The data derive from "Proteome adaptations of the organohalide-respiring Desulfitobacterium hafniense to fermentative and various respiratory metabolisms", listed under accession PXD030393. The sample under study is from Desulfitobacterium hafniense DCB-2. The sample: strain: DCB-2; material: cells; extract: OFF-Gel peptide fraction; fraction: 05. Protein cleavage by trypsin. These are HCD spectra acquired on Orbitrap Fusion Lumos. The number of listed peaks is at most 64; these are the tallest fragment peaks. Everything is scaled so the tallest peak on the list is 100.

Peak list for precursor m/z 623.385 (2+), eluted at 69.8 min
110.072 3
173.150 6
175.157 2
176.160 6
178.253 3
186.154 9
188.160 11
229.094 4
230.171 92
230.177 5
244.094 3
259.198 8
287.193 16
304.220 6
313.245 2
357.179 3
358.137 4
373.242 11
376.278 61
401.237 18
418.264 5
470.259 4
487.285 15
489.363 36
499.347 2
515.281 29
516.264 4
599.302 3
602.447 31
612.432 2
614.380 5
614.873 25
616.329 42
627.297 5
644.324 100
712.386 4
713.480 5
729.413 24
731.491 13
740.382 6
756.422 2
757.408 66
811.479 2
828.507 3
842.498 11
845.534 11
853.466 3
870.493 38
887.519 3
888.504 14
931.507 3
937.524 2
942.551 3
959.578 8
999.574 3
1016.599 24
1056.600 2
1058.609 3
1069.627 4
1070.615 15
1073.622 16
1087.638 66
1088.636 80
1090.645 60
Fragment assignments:
- y1 +K[+229.1629], 376.278
- y2 +L, 489.363
- y3 +L, 602.447
- y4 +E, 731.491
- y5 +N, 845.534
- y6 +N, 959.578
- b1 +[+229.1629]-G, 287.193
- b2 +N, 401.237
- b3 +N, 515.281
- b4 +E, 644.324
- b5 +L, 757.408
- b6 +L, 870.493
- y4-H2O, 713.480
- y5-NH3, 828.507
- y6-NH3, 942.551
- b4-NH3, 627.297
- b5-NH3, 740.382
- b6-NH3, 853.466
- a1, 259.198
- a2, 373.242
- a3, 487.285
- a4, 616.329
- a5, 729.413
- a6, 842.498
- p-H2O^2+, 614.380
- p-NH3^2+, 614.873
- internal NN, 229.094
- internal NE, 244.094
- internal NEL, 357.179
- internal NNE, 358.137
- whole tag, 230.171
Suggested sequence: [+229.1629]-GNNELLK[+229.1629]
Posterior probability: 99%
Elemental formula: C49[13C]8H98N12[15N]2O16
Share of listed intensity explained: 65%
Bond coverage: 6 of 6
Protein match: NADH-quinone oxidoreductase subunit C (nuoC, B8FRK5)
Protein's organism: Desulfitobacterium hafniense
Order not shown by the fragments: none